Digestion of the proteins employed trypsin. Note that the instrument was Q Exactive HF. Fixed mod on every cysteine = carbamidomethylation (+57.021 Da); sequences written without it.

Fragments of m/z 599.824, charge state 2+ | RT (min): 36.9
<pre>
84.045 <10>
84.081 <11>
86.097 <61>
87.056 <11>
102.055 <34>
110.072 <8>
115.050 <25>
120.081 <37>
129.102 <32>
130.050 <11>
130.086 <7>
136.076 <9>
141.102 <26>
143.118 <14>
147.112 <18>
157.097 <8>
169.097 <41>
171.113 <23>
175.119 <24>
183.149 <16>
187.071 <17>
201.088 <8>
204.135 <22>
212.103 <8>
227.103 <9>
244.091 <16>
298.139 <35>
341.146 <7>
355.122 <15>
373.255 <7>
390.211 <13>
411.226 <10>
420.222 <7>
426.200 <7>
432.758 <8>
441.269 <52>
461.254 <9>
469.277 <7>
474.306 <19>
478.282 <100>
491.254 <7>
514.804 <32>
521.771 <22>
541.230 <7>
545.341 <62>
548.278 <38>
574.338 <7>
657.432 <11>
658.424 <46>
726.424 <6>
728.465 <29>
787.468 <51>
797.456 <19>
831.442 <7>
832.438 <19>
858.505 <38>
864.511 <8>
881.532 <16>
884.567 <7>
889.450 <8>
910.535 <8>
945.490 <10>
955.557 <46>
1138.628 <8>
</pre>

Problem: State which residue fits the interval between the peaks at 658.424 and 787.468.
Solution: Measured gap 129.044 versus residue mass 129.043: a match to glutamate (E).

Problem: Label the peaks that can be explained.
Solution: [(84.045, "immonium E-H2O"), (86.097, "immonium L/I"), (87.056, "a2"), (102.055, "immonium E"), (115.050, "b2"), (141.102, "int(PA-CO)"), (169.097, "int(PA)"), (175.119, "y1"), (187.071, "int(GE)"), (201.088, "int(AE)"), (227.103, "int(EP)"), (244.091, "b3"), (298.139, "int(EPA)"), (341.146, "b4"), (373.255, "y3"), (411.226, "int(PAEI)"), (469.277, "y9-H2O^2"), (474.306, "y4"), (478.282, "y9^2"), (541.230, "b6"), (545.341, "y5"), (658.424, "y6"), (787.468, "y7"), (858.505, "y8"), (955.557, "y9")]

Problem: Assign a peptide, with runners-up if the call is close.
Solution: {"GGEPAEIATVVR": "very high"}

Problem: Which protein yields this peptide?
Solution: 3-oxacyl-ACP reductase (FRAAL0883, Q0RSB4), residues 207 to 218.